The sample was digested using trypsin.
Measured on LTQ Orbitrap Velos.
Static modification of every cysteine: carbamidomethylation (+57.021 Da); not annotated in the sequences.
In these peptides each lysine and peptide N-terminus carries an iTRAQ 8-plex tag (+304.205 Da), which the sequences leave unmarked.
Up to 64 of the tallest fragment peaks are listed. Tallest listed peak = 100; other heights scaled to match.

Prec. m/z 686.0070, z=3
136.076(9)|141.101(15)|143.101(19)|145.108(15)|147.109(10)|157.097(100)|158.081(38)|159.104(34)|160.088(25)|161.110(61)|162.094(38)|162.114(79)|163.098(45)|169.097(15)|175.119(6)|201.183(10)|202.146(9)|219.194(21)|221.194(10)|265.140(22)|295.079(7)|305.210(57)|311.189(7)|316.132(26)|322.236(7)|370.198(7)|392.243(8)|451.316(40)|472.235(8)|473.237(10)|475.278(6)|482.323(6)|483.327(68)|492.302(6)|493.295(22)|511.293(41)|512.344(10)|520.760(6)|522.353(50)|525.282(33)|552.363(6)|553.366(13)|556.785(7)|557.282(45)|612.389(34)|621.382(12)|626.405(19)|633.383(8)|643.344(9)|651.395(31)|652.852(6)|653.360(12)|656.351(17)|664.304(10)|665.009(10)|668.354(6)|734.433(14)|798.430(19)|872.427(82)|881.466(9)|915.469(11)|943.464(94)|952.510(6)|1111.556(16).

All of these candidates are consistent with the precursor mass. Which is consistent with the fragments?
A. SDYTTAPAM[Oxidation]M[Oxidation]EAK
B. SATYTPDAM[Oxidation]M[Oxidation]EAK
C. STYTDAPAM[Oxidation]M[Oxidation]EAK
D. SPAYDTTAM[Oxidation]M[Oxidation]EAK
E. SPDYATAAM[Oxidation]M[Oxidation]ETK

C, which is STYTDAPAM[Oxidation]M[Oxidation]EAK. The counts of b and y ions that match are 10 for A, 7 for B, 12 for C, 7 for D and 3 for E.

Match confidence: 99%
Interpreted peaks: Y immonium = 136.076, intact tag = 305.210, int. PAM[Oxidation] = 316.132, b1 = 392.243, y1 = 451.316, y5(2+) = 473.237, b2-18 = 475.278, b2 = 493.295, y2 = 522.353, y7-64(2+) = 525.282, y7(2+) = 557.282, y3-18 = 633.383, y3 = 651.395, b3 = 656.351, y4-64 = 734.433, y4 = 798.430, b5 = 872.427, y5-64 = 881.466, a6 = 915.469, b6 = 943.464, y6-64 = 952.510, b8 = 1111.556